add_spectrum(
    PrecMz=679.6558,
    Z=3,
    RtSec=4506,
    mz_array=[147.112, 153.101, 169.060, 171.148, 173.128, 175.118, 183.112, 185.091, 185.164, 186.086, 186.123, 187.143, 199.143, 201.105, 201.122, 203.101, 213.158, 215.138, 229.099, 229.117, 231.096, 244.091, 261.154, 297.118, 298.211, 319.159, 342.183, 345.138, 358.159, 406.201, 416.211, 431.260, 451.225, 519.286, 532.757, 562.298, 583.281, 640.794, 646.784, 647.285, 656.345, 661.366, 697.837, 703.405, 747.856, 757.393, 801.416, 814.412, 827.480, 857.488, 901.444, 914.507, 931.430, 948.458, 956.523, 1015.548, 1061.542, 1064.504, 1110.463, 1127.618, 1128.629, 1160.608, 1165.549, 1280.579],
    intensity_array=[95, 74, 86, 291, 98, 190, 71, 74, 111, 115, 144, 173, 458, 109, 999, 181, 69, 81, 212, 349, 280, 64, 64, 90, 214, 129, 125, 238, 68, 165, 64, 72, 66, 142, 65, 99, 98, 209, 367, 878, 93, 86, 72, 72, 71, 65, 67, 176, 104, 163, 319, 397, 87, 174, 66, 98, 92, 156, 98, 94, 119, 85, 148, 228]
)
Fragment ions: y1 (175.12) | a2 (201.12) | b2 (229.12) | b3 (358.16) | y4 (406.20) | y9²⁺ (451.23) | y5 (519.29) | y10²⁺ (532.76) | y11²⁺ (583.28) | y12²⁺ (640.79) | y6 (656.35) | y14²⁺ (747.86) | y7 (757.39) | y8 (814.41) | y9 (901.44) | y10 (1064.50) | y11 (1165.55)
Top hit: DLEGQTIDTYSGTHLGSSR (confident)
Calculated mass: 2035.9447 Da; Precursor error: +0.4 ppm; Intensity explained: 32%; Organism: Sparus aurata; Measured neutral mass: 2035.946 Da; Residues whose order the peaks leave open: D1-L2, G4-Q5, T6-I7, G16-S18

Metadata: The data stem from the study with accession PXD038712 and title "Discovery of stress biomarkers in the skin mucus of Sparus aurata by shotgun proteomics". The sample was prepared from Sparus aurata. Recorded for this sample: material: skin mucus; treatment: hypoxia. The sample was digested using trypsin. Measured on Q Exactive.